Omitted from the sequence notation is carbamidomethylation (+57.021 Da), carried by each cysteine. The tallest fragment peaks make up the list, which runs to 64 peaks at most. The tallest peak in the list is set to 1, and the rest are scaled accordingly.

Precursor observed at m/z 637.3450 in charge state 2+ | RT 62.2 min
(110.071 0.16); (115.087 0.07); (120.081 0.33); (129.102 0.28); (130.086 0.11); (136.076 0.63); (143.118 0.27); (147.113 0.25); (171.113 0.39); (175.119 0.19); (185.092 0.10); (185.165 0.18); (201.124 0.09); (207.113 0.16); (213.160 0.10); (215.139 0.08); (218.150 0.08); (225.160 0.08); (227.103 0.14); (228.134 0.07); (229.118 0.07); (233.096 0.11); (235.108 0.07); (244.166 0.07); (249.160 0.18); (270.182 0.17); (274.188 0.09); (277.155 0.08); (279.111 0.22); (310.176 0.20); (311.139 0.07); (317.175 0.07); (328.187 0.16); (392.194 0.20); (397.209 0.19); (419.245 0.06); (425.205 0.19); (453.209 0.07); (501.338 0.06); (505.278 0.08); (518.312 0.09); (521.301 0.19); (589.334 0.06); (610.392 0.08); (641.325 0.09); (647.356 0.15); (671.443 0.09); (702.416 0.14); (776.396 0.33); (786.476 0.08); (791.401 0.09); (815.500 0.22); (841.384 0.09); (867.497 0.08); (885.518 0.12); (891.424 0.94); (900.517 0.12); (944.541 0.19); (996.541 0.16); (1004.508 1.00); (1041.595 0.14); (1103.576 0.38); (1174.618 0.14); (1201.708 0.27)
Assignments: y1+ (175.12); y3+ (419.25); y4+ (518.31); y5+ (647.36); y6+ (776.40); y7+ (891.42); y8+ (1004.51); y9+ (1103.58); y10+ (1174.62); b2+ (171.11); b3+ (270.18); a2+ (143.12); int. VLD (328.19)
Hits:
1) VAVLDEEVMLR - 99%
Molecular formula: C55H96N14O18S; Monoisotopic mass: 1272.6748 Da; Bond coverage: 9 of 10; Residues the ladder does not order: M9-L10

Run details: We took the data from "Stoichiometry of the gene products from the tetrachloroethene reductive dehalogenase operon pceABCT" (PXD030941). The peptides come from proteins digested with trypsin. Instrument = Orbitrap Exploris 480.